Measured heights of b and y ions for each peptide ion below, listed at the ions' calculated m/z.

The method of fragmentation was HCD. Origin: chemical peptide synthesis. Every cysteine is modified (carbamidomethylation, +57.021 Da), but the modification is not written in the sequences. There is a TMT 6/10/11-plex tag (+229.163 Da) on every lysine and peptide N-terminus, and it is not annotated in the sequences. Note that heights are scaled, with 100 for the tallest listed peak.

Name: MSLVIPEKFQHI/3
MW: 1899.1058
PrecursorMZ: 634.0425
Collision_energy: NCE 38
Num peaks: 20
269.161 44 y2
361.211 8 b1
397.219 2 y3
448.243 15 b2
451.276 2 y5++
544.288 3 y4
561.327 65 b3
564.324 16 y7++
620.866 2 y8++
660.395 100 b4
678.920 20 b8++
752.454 23 b9++
770.458 1 y11++
773.479 34 b5
816.483 41 b10++
901.546 4 y5
999.575 3 b7
1030.588 2 y6
1127.641 21 y7
1240.725 2 y8

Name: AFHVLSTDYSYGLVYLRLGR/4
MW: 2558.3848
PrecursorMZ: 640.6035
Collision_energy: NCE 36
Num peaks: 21
175.119 13 y1
293.171 81 b3++
301.207 8 b1
342.705 28 b4++
345.224 3 y3
399.247 7 b5++
448.276 62 b2
523.827 10 y9++
550.801 7 b8++
585.335 100 b3
605.359 12 y10++
648.875 31 y11++
684.403 20 b4
730.406 82 y12++
777.473 9 y6
787.920 23 y13++
838.444 27 y14++
876.541 5 y7
881.960 74 y15++
938.502 46 y16++
1296.742 4 y11

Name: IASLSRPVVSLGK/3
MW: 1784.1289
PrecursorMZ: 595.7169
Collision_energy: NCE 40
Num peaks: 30
343.254 47 b1
376.276 23 y1
414.291 31 b2
429.274 42 b6++
433.297 80 y2
464.805 3 y7++
477.800 3 b7++
501.323 55 b3
527.335 7 b8++
542.856 4 y8++
546.381 35 y3
576.869 4 b9++
614.407 55 b4
620.385 11 b10++
633.413 100 y4
642.914 5 y10++
676.927 5 b11++
686.430 18 y11++
701.440 28 b5
705.438 7 b12++
721.948 61 y12++
732.482 54 y5
831.550 9 y6
857.541 4 b6
928.603 69 y7
1053.662 3 b8
1152.730 3 b9
1239.762 1 b10
1409.868 1 b12
1442.889 4 y12

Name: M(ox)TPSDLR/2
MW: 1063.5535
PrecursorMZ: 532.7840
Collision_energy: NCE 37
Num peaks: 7
175.119 12 y1
288.203 100 y2
377.206 2 b1
478.253 3 b2
587.315 11 y5
688.362 3 y6
777.365 13 b5

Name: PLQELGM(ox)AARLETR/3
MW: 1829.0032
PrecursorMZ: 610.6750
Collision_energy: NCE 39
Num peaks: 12
175.119 35 y1
276.167 100 y2
373.219 8 y6++
405.209 4 y3
408.738 15 y7++
440.307 23 b2
518.293 12 y4
568.366 23 b3
697.408 42 b4
777.929 12 b12++
810.492 4 b5
867.514 12 b6

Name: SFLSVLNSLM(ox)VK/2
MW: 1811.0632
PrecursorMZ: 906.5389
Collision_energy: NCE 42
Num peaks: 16
317.202 75 b1
376.276 88 y1
464.271 85 b2
475.344 40 y2
577.355 70 b3
622.380 4 y3
664.387 100 b4
735.464 25 y4
763.455 60 b5
822.496 2 y5
876.539 41 b6
936.539 2 y6
990.582 25 b7
1049.623 6 y7
1077.614 18 b8
1190.698 7 b9

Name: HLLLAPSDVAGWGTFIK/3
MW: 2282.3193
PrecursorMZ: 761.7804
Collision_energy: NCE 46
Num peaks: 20
240.660 4 b2++
297.202 12 b3++
353.744 14 b4++
367.229 72 b1
376.276 65 y1
389.263 4 b5++
480.313 91 b2
481.305 14 b7++
489.360 40 y2
538.819 5 b8++
593.397 100 b3
636.428 18 y3
706.481 67 b4
737.476 9 y4
777.518 50 b5
794.497 18 y5
980.577 1 y6
1037.598 2 y7
1076.630 9 b8
1108.635 1 y8

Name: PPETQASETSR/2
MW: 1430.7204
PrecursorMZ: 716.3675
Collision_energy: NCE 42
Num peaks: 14
175.119 97 y1
262.151 36 y2
363.199 81 y3
492.241 16 y4
553.318 49 b3
650.310 34 y6
654.366 44 b4
782.425 46 b5
853.462 37 b6
879.417 68 y8
940.494 20 b7
1069.536 28 b8
1105.512 100 y10
1257.616 33 b10

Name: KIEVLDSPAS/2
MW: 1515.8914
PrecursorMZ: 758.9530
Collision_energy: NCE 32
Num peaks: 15
177.087 2 y2
274.140 34 y3
361.172 7 y4
521.357 15 b5++
578.871 100 b6++
587.428 6 b1
622.387 44 b7++
670.913 10 b8++
700.512 2 b2
706.432 14 b9++
829.555 5 b3
928.623 4 b4
1041.707 3 b5
1156.734 11 b6
1243.766 8 b7